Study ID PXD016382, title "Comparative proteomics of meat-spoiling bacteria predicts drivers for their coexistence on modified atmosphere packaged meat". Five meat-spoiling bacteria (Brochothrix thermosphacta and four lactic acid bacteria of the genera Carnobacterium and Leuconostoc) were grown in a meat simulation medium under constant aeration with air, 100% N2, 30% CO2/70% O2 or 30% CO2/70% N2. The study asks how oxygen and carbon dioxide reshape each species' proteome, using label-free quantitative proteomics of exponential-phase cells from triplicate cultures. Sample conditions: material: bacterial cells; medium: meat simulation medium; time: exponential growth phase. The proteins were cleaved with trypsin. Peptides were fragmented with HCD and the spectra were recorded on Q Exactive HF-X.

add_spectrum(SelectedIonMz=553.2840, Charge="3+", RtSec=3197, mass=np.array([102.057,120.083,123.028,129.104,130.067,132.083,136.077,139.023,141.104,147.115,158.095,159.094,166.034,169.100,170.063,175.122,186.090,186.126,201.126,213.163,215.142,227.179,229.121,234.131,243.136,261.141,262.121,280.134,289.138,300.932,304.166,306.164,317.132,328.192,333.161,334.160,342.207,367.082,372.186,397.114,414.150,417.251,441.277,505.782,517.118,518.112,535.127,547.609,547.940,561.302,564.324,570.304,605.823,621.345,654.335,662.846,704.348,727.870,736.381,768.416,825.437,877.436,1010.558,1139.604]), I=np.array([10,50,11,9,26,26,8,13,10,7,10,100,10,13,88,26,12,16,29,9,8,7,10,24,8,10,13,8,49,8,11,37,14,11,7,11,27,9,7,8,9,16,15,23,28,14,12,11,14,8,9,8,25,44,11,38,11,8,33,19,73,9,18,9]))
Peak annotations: 102.057 (imm E), 120.083 (imm F), 158.095 (y1-NH3), 159.094 (imm W), 175.122 (y1), 186.090 (int NA), 215.142 (int IE-CO), 243.136 (int IE), 262.121 (int FN), 304.166 (y2), 306.164 (a2), 333.161 (int FNA), 334.160 (b2), 417.251 (y3), 505.782 (y8++), 547.609 (prec-NH3+++), 547.940 (prec-NH3+++ iso1), 561.302 (y9-H2O++), 564.324 (y4), 570.304 (y9++), 605.823 (y10++), 621.345 (y5), 654.335 (y11-NH3++), 662.846 (y11++), 727.870 (y12-NH3++), 736.381 (y12++), 768.416 (y6), 825.437 (y7), 1010.558 (y8), 1139.604 (y9)
First choice: WFNAEK[+57.0215]GFGFIER
Estimated probability: 0.90
Calculated monoisotopic mass: 1656.8049 Da | Error: +15.2 ppm | Backbone bonds with an ion: 12 of 12 | Neutral mass: 1656.830 Da